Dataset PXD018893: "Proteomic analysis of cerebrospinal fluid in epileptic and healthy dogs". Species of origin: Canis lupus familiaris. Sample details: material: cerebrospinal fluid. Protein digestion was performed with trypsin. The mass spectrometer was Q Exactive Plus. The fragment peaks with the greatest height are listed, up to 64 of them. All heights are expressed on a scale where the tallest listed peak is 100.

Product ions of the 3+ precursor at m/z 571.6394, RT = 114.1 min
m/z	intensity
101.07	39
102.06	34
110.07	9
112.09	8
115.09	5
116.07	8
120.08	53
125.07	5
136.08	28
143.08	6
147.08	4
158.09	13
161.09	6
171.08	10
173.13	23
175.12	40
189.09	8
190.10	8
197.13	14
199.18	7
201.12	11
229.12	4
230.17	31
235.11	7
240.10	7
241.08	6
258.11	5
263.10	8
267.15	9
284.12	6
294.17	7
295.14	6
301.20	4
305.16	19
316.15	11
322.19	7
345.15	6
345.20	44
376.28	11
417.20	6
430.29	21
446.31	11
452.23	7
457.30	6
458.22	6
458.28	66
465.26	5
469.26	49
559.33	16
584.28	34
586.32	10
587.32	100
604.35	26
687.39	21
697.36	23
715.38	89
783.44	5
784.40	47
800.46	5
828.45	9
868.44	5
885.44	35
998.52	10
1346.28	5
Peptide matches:
1. [+229.1629]-DIEQLTSLDFFR (prob. 99%)
Chemical formula: C75[13C]4H122N17[15N]O24 | Precursor error: -1.2 ppm | Matched intensity: 81% | Backbone bonds with an ion: 11 of 11 | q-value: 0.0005 | From protein: Autotaxin (ENPP2, A0A8C0YTW1) | Species: Canis lupus | Order taken from the database: none
Ions assigned:
587.32  b3+
715.38  b4+
458.28  b2+
120.08  immonium F
469.26  y3+
784.40  y6+
345.20  b1+
175.12  y1+
101.07  immonium Q
885.44  y7+
584.28  y4+
102.06  immonium E
230.17  cleaved tag
697.36  y5+
173.13  int SL-CO
687.39  a4+
430.29  a2+
305.16  y2-NH3+
559.33  a3+
158.09  y1-NH3+
201.12  int SL
316.15  int SLD
171.08  int TS-H2O
998.52  y8+
828.45  b5+
267.15  int FF-CO
263.10  int DF
112.09  immonium R-NH3
189.09  int TS
322.19  y2+
235.11  int DF-CO
452.23  y3-NH3+
240.10  int EQ-H2O
417.20  int TSLD
161.09  int TS-CO
295.14  int FF
258.11  int EQ
229.12  int LD